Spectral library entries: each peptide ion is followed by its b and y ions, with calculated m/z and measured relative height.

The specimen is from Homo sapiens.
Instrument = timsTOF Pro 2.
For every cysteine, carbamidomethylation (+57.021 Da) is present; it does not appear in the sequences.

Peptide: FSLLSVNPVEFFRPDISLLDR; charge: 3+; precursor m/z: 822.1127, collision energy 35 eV
<pre>
348.192 : 65 b3+;
461.276 : 100 b4+;
542.809 : 93 y9++;
761.419 : 40 b7+;
852.459 : 66 y14++;
909.481 : 47 y15++;
959.015 : 44 y16++;
1002.531 : 94 y17++;
1115.615 : 89 y19++
</pre>

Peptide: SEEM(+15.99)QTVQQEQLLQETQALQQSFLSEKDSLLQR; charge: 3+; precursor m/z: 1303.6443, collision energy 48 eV
<pre>
529.346 : 41 y4+;
616.378 : 39 y5+;
621.218 : 23 b5+;
722.266 : 100 b6+;
775.912 : 40 y13++;
821.335 : 44 b7+;
839.942 : 7 y14++;
988.542 : 74 y8+;
1111.077 : 16 y19++;
1206.494 : 45 b10+;
1480.770 : 90 y25++;
1594.333 : 7 y27++;
1690.794 : 61 b29++
</pre>

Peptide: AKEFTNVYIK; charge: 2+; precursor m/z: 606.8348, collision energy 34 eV
<pre>
260.197 : 48 y2+;
329.182 : 84 b3+;
423.260 : 100 y3+;
476.250 : 68 b4+;
522.329 : 50 y4+;
577.298 : 65 b5+;
636.372 : 40 y5+;
691.341 : 58 b6+;
737.419 : 55 y6+;
790.409 : 63 b7+;
884.488 : 82 y7+;
953.473 : 22 b8+;
1013.530 : 78 y8+;
1066.557 : 7 b9+
</pre>

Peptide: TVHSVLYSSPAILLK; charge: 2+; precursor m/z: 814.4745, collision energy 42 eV
<pre>
338.182 : 56 b3+;
373.281 : 67 y3+;
425.214 : 56 b4+;
486.365 : 86 y4+;
524.283 : 60 b5+;
637.367 : 28 b6+;
654.455 : 52 y6+;
741.487 : 54 y7+;
800.430 : 43 b7+;
828.519 : 62 y8+;
887.462 : 100 b8+;
991.582 : 21 y9+;
1104.666 : 56 y10+;
1142.584 : 36 b11+;
1203.735 : 21 y11+;
1290.767 : 19 y12+;
1368.752 : 61 b13+
</pre>

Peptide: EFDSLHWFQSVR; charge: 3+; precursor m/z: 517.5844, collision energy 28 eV
<pre>
274.187 : 41 y2+;
361.219 : 29 y3+;
480.246 : 48 y7++;
489.278 : 74 y4+;
531.738 : 4 b8++;
536.788 : 32 y8++;
580.304 : 54 y9++;
636.346 : 46 y5+;
637.817 : 100 y10++;
639.283 : 31 b10++;
711.352 : 53 y11++;
822.426 : 54 y6+;
915.400 : 11 b7+;
959.485 : 58 y7+;
1062.468 : 33 b8+
</pre>

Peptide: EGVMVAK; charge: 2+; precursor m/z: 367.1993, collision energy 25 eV
<pre>
218.150 : 51 y2+;
286.140 : 65 b3+;
317.218 : 80 y3+;
448.259 : 100 y4+;
547.327 : 56 y5+;
604.349 : 35 y6+
</pre>